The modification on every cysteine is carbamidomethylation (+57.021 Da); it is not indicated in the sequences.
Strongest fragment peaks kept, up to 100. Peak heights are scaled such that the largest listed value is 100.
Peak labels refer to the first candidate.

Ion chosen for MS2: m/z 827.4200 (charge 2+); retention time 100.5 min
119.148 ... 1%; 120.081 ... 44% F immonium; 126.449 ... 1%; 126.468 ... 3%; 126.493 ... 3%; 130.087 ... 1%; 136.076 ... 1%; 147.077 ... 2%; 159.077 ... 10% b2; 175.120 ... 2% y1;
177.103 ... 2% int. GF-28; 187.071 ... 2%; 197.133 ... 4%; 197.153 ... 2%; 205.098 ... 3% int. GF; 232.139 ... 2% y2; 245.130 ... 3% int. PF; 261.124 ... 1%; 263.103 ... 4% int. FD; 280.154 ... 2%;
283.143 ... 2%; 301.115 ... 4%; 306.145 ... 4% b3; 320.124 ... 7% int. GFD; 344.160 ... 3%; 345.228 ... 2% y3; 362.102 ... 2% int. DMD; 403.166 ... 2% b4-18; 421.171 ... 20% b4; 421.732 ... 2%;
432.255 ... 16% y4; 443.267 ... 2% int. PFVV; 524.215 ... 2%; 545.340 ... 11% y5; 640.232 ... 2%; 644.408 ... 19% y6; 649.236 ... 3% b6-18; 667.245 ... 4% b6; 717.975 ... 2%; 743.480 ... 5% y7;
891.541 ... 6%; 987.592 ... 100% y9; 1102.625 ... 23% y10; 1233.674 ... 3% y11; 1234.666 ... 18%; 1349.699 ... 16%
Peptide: TGFDMDPFVVISLGR
Estimated probability: 0.99
Modified residues: none; Formula: C75H116N18O22S; Matched intensity: 79%; Bonds covered: 12 of 14; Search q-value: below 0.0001; From protein: Phosphatidylserine decarboxylase proenzyme 2 (PSD2, A0A8S9A5E1); Taxon: Sordaria macrospora; Measured neutral mass: 1652.825 Da

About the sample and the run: Taxonomy: Sordaria macrospora. Sample details: strain: R19027 (wild type); genotype: wild type; genome: PRJNA391581; material: mycelium; time: 7 days; medium: BMM liquid medium; method: trypsin digestion, pH 8. The enzyme used for digestion was trypsin.